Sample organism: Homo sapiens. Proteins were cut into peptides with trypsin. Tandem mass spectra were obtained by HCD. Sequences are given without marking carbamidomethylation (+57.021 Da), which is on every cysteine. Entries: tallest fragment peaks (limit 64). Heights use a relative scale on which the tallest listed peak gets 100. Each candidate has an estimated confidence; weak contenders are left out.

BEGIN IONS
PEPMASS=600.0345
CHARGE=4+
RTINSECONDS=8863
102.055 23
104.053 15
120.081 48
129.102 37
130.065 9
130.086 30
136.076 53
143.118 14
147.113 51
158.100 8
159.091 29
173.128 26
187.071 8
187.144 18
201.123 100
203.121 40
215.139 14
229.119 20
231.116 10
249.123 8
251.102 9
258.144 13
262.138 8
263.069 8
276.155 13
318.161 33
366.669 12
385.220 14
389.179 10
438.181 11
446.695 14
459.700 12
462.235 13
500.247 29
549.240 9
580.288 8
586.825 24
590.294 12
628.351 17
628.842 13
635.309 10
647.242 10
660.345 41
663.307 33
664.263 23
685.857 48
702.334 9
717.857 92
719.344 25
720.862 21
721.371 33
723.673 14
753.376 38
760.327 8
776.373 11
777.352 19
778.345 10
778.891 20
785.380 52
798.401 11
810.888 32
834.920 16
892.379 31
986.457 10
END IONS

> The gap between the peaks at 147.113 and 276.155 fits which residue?
Delta = 129.042; match: glutamate (E) (residue mass 129.043).

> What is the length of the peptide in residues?
It contains 19 residues.

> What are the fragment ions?
201.123 is a2 | 717.857 is y11^2 | 136.076 is imm(Y) | 147.113 is y1 | 685.857 is y11-CH4SO^2 | 660.345 is y10^2 | 753.376 is y12^2 | 129.102 is y1-H2O | 663.307 is b5 | 721.371 is y12-CH4SO^2 | 810.888 is y13^2 | 892.379 is b7 | 130.086 is y1-NH3 | 500.247 is b4 | 159.091 is imm(W) | 586.825 is y9^2 | 102.055 is imm(E) | 229.119 is b2 | 778.891 is y13-CH4SO^2 | 777.352 is b6 | 104.053 is imm(M) | 446.695 is b7^2 | 385.220 is b3 | 723.673 is y17^3 | 258.144 is y2-H2O | 276.155 is y2 | 462.235 is y3 | 590.294 is y4 | 438.181 is b7-NH3^2 | 389.179 is b6^2 | 549.240 is int(RDYN) | 760.327 is b6-NH3 | 187.071 is int(DA) | 263.069 is int(DM(ox))

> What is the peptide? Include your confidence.
DIRDYNDADM(ox)ARLLEQWEK, 0.99

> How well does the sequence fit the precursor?
That is an error of +0.9 ppm, since the calculated m/z is 600.0339.

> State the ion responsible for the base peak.
Ion: a2. m/z: 201.123. Corresponds to the first 2 residues (DI), charge 1+, minus CO.

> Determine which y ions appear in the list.
y1, y2, y3, y4, y9, y10, y11, y12, y13 and y17.

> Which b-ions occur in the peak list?
b2, b3, b4, b5, b6 and b7.